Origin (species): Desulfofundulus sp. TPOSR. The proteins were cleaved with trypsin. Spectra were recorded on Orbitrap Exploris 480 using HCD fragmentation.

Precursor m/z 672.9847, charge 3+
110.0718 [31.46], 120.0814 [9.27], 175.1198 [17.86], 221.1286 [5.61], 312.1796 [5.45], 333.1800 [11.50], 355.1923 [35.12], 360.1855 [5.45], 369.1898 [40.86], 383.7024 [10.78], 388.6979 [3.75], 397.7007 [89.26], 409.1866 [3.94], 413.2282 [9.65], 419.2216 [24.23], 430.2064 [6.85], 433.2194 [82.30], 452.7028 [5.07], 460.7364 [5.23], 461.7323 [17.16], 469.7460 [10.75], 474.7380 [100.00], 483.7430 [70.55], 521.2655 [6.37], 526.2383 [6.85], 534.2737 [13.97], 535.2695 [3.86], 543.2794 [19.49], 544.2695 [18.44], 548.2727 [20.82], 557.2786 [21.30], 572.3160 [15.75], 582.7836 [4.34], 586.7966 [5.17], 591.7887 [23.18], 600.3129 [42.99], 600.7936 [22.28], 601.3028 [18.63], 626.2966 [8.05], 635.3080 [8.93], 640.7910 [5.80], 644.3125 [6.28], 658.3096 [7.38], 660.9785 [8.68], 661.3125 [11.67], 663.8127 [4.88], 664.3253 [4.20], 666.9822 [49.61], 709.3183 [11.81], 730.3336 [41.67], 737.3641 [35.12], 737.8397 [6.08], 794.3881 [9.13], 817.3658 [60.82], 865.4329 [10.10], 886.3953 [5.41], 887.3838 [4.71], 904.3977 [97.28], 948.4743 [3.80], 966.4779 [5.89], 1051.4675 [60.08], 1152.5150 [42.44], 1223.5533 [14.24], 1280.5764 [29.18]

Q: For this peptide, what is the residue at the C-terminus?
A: R, arginine.

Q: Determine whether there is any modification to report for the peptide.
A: Negative.

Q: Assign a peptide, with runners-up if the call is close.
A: TGRDGIHGATFSSGEMTHR (prob. 0.99)

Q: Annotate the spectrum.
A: 474.7380 is b10-H2O^2; 904.3977 is y8; 397.7007 is b8^2; 433.2194 is b9^2; 483.7430 is b10^2; 817.3658 is y7; 1051.4675 is y9; 666.9822 is parent-H2O^3; 600.3129 is b6; 1152.5150 is y10; 730.3336 is y6; 369.1898 is b7^2; 110.0718 is immonium H; 1280.5764 is y12; 591.7887 is b12-H2O^2; 600.7936 is b12^2; 557.2786 is b11^2; 548.2727 is b11-H2O^2; 544.2695 is y4; 175.1198 is y1; 572.3160 is a6; 1223.5533 is y11; 709.3183 is y13^2; 865.4329 is b9; 413.2282 is y3; 120.0814 is immonium F; 794.3881 is b8; 635.3080 is b13-H2O^2; 526.2383 is y9^2; 430.2064 is b4; 644.3125 is b13^2; 966.4779 is b10; 640.7910 is y12^2; 312.1796 is y2; 360.1855 is b7-H2O^2; 886.3953 is y8-H2O; 452.7028 is y8^2; 663.8127 is b14-H2O^2; 409.1866 is y7^2; 948.4743 is b10-H2O; 388.6979 is b8-H2O^2

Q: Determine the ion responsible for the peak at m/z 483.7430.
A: m/z 483.7430 is due to b10^2, that is, the first 10 residues (TGRDGIHGAT), charge 2+.

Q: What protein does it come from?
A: Phosphoribosylformylglycinamidine synthase subunit PurL (purL, A0A6N7IM21, Desulfofundulus thermobenzoicus), residues 413 to 431 (not unique: other genes encoding it, 1).

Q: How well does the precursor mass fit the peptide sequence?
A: +4.5 ppm, based on a calculated m/z of 672.9817.